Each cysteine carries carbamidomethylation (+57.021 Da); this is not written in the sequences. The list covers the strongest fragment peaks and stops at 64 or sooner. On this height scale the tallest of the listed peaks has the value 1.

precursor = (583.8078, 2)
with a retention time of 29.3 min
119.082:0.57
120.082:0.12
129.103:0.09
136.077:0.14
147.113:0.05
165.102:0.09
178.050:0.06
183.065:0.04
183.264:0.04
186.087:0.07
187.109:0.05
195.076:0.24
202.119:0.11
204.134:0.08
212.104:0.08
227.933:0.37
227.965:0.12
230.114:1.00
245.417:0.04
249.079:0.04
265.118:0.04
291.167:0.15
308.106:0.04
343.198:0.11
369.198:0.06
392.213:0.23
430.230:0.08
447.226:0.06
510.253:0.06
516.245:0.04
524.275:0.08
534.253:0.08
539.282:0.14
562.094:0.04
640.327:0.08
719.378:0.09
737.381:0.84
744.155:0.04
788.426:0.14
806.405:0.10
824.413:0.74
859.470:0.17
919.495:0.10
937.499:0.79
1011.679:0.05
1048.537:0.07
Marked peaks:
b2	230.11
y7	737.38
y9	937.50
y8	824.41
y4	392.21
y3	291.17
y5	539.28
imm. F	120.08
b3	343.20
a2	202.12
y9-H2O	919.50
y8-H2O	806.41
y7-H2O	719.38
y1-H2O	129.10
y2	204.13
b2-H2O	212.10
y10-H2O^2	524.28
y6	640.33
b4	430.23
int. PTFTS	534.25
y10-NH3	1048.54
int. PTFT	447.23
b5-NH3	510.25
y7^2	369.20
y1	147.11
y2-NH3	187.11
Peptide call: TQLSPTFTSGK
How sure: near certain, 99%
Close rivals: nothing close
Chemical formula: C51H83N13O18; Calculated mass: 1165.5979 Da; Matched intensity: 70%; Bonds covered: 9 of 10; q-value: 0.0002; Order not shown by the fragments: T1-Q2

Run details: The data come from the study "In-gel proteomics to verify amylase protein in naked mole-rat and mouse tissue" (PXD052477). The study's record names Mus musculus and Heterocephalus glaber. Experimental condition: extract: in-gel tryptic digest. Digested with trypsin. MS instrument: Orbitrap Exploris 480 | fragmentation: HCD.